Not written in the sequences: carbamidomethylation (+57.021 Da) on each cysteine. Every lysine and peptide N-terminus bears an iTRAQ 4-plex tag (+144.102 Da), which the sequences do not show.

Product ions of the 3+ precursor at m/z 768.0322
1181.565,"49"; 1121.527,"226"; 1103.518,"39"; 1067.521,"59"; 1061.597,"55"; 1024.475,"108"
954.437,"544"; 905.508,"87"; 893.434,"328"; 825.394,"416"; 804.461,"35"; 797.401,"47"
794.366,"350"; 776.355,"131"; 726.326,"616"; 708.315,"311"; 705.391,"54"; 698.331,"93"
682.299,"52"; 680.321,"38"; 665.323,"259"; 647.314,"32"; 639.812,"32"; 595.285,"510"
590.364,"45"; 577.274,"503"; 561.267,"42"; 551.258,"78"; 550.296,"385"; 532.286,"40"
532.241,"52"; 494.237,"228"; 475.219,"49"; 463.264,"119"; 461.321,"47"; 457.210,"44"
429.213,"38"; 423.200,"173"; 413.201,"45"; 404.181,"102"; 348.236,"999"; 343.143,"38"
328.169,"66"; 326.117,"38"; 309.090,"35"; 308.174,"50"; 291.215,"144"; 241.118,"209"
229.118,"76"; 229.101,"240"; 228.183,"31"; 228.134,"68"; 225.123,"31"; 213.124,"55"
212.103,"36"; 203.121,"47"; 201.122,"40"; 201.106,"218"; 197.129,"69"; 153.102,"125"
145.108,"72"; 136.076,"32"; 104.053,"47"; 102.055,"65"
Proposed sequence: YDATMVEINPMVEDSDGK
Confidence: 0.99
PTMs: only the fixed ones
Chemical formula: C92[13C]6H156N22[15N]2O35S2
Explained intensity: 84%
Bond coverage: 17 of 17
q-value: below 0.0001
From protein: Succinate--CoA ligase [ADP-forming] subunit beta, mitochondrial (Sucla2, Q9Z2I9)
Organism: Mus musculus
Measured neutral mass: 2301.075 Da
Residues the ladder does not order: none
What each peak is:
1181.565,"49" b9; 1121.527,"226" y9; 1103.518,"39" y9-H2O; 1067.521,"59" b8; 1061.597,"55" none; 1024.475,"108" y8
954.437,"544" b7; 905.508,"87" none; 893.434,"328" y7; 825.394,"416" b6; 804.461,"35" none; 797.401,"47" a6
794.366,"350" y6; 776.355,"131" y6-H2O; 726.326,"616" b5; 708.315,"311" b5-H2O; 705.391,"54" none; 698.331,"93" a5
682.299,"52" none; 680.321,"38" none; 665.323,"259" y5; 647.314,"32" y5-H2O; 639.812,"32" none; 595.285,"510" b4
590.364,"45" none; 577.274,"503" b4-H2O; 561.267,"42" y9²⁺; 551.258,"78" none; 550.296,"385" y4; 532.286,"40" y4-H2O
532.241,"52" none; 494.237,"228" b3; 475.219,"49" none; 463.264,"119" y3; 461.321,"47" none; 457.210,"44" internal-PMVE
429.213,"38" none; 423.200,"173" b2; 413.201,"45" none; 404.181,"102" none; 348.236,"999" y2; 343.143,"38" internal-NPM
328.169,"66" internal-PMV; 326.117,"38" none; 309.090,"35" none; 308.174,"50" b1; 291.215,"144" y1; 241.118,"209" none
229.118,"76" internal-VE; 229.101,"240" internal-PM; 228.183,"31" none; 228.134,"68" internal-IN; 225.123,"31" none; 213.124,"55" none
212.103,"36" internal-NP; 203.121,"47" none; 201.122,"40" internal-VE-CO; 201.106,"218" internal-PM-CO; 197.129,"69" none; 153.102,"125" none
145.108,"72" intact tag; 136.076,"32" immonium Y; 104.053,"47" immonium M; 102.055,"65" immonium E

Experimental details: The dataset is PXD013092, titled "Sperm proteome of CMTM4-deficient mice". The origin of the sample is Mus musculus. The sample: material: sperm; itraq mix: Cmtm4 knockout and wild type. Proteins were proteolysed with trypsin. Which instrument? Q Exactive.